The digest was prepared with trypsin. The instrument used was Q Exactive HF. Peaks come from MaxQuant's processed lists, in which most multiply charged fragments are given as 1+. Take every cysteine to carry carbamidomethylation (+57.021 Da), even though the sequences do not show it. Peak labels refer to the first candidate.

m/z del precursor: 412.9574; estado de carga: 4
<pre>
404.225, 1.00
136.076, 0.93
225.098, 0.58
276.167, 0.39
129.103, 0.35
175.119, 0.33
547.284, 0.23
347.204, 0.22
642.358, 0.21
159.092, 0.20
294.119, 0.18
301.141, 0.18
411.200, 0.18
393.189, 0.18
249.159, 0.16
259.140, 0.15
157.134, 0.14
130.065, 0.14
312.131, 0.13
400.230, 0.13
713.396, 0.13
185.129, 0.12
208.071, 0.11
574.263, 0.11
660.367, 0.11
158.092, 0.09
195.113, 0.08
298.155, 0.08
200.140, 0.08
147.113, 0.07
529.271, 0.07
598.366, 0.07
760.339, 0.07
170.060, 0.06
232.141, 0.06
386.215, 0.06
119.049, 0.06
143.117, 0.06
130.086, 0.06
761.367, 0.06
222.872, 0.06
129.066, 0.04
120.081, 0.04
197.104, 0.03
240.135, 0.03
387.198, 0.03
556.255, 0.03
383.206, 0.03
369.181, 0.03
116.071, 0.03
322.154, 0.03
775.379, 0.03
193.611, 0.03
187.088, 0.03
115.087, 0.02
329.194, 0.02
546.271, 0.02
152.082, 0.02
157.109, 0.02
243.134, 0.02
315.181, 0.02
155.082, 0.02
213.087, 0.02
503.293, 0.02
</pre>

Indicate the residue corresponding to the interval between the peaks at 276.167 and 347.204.
The difference is 71.037, which corresponds to alanine (A), residue mass 71.037.

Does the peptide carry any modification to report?
No modifications to list.

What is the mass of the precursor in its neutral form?
The calculation (m/z − 1.00728) × 4 returns 1647.800 Da.

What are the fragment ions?
129.066 (internal-GA) | 136.076 (immonium Y) | 157.109 (y1-H2O) | 158.092 (y1-NH3) | 159.092 (immonium W) | 175.119 (y1) | 193.611 (y4-H2O++) | 197.104 (a2) | 225.098 (b2) | 259.140 (y2-NH3) | 276.167 (y2) | 294.119 (b3-H2O) | 312.131 (b3) | 315.181 (internal-WK) | 329.194 (y3-H2O) | 347.204 (y3) | 383.206 (a4) | 386.215 (y4-H2O) | 387.198 (y4-NH3) | 393.189 (b4-H2O) | 404.225 (y4) | 411.200 (b4) | 503.293 (y5) | 529.271 (y9-H2O++) | 546.271 (a5) | 556.255 (b5-H2O) | 574.263 (b5) | 760.339 (b6)

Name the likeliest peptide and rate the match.
SHSVYWKEEVGATR (firm, 99%)

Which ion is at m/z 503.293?
Assignment for m/z 503.293: y5, i.e. the last 5 residues (VGATR), charge 1+.

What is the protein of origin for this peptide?
Biotin carboxylase (BJF96_g3229, A0AA44WMY0), residues 670 to 683 (other genes whose proteins hold it: 1).

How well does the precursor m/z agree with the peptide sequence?
The error is 0.0 ppm relative to the theoretical m/z of 412.9574.

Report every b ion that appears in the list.
b2, b3, b4, b5 and b6.